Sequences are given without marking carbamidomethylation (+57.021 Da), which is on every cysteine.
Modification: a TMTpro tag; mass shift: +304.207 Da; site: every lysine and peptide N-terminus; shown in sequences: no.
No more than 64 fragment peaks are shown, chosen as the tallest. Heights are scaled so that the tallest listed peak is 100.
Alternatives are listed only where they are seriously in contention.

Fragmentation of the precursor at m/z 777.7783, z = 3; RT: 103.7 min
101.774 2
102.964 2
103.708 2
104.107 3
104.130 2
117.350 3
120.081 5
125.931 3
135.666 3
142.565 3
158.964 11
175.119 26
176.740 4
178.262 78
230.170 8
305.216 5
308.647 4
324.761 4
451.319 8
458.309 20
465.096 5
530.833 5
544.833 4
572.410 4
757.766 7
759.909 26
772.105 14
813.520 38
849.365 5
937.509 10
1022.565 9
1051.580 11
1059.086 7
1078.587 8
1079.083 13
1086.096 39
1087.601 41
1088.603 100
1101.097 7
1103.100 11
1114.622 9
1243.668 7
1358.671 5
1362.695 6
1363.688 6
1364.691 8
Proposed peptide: VTKEEWDIIEGLIR plus a sodium ion in place of a proton (+21.982 Da), site not determined (confidence 0.40); or another sequence or form (confidence 0.60)
Precursor neutral mass: 2330.313 Da
Assigned peaks: 813.520 (y7+), 759.909 (b7++), 175.119 (y1+), 458.309 (y4+), 772.105 (p-NH3+++), 937.509 (b10++), 1022.565 (b12++), 1114.622 (y9+), 1243.668 (y10+), 305.216 (tag ion), 544.833 (b4++)

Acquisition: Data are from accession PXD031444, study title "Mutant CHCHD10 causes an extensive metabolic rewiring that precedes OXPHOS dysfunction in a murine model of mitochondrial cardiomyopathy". Source species: Mus musculus. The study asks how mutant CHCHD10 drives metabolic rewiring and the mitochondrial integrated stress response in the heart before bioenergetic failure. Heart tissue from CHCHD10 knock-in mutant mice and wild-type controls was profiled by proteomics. Digestion was done with trypsin. MS/MS on Orbitrap Fusion Lumos, fragmentation by HCD.